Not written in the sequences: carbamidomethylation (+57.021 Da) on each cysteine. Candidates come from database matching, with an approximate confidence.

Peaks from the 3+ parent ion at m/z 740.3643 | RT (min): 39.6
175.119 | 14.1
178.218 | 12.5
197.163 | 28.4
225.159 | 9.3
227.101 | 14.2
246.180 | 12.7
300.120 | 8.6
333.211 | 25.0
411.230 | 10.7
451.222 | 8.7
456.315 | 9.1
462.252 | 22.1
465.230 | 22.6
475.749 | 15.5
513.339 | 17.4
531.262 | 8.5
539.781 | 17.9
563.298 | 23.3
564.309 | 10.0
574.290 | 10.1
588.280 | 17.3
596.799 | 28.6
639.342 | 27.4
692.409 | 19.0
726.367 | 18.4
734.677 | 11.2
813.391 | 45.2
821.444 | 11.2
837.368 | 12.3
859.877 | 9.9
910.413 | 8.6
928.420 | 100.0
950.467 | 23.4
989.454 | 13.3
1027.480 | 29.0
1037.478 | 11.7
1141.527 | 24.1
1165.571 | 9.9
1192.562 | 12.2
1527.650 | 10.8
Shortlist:
1. KLLEAHEEQNVDSYTESVK [0.99]
Molecular formula: C95H151N25O36 | Monoisotopic mass: 2218.0754 Da | Mass error: -1.9 ppm | Explained intensity: 68% | Bonds covered: 13 of 18 | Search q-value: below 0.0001 | Protein: Alpha-soluble NSF attachment protein (NAPA, P54920) | Residues: 246-264 | Measured neutral mass: 2218.071 Da | Residues the ladder does not order: K1-L2, L3-H6, V18-K19
Interpreted peaks:
246.180	y_2
333.211	y_3
462.252	y_4
563.298	y_5
726.367	y_6
813.391	y_7
928.420	y_8
1027.480	y_9
1141.527	y_10
1527.650	y_13
989.454	y_17 2+
692.409	b_6
821.444	b_7
411.230	b_7 2+
475.749	b_8 2+
539.781	b_9 2+
596.799	b_10 2+
910.413	y_8-H2O
859.877	y_15-NH3 2+
1037.478	y_18-NH3 2+
225.159	b_2-NH3
531.262	b_9-NH3 2+
588.280	b_10-NH3 2+
734.677	precursor-NH3 3+

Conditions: Organism(s): Homo sapiens. Sample details: material: retinal pigment epithelium, organelle-enriched fraction; clinical group: early AMD (Minnesota Grading System stage 2). The sample was digested using trypsin. Tandem mass spectra were obtained on Orbitrap Fusion Lumos.